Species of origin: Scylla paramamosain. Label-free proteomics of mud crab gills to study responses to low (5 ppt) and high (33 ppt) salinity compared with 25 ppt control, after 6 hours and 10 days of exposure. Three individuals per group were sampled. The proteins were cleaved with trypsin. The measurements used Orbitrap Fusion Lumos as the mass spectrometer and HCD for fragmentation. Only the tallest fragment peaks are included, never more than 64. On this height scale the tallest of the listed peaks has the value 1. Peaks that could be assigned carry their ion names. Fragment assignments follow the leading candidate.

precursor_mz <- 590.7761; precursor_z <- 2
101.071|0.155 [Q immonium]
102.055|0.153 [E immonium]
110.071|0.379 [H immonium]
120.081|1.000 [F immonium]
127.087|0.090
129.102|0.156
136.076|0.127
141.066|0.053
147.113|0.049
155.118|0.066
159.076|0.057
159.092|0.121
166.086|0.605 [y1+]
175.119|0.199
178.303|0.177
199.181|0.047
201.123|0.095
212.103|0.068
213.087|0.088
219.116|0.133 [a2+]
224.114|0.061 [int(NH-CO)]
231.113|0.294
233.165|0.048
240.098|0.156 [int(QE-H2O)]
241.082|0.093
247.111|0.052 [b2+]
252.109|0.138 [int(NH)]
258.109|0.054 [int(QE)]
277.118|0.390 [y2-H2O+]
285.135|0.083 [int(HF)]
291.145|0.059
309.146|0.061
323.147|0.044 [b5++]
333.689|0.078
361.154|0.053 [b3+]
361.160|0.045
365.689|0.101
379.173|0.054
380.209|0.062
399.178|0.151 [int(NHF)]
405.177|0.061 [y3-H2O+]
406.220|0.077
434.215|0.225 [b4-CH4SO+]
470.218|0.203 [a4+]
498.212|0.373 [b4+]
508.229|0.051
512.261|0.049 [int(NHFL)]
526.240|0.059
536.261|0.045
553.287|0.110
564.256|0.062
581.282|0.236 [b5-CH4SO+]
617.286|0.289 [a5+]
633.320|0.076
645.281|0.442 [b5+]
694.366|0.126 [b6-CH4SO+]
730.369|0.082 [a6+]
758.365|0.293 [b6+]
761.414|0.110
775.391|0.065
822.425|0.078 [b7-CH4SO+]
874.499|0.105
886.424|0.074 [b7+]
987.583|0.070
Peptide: M(+15.99)VNHFLQEF [near certain]
Modified residues: oxidation on M1
Theoretical neutral mass: 1179.5383 Da
Cleavages seen: 7 of 8
Specificity: one end was not made by the enzyme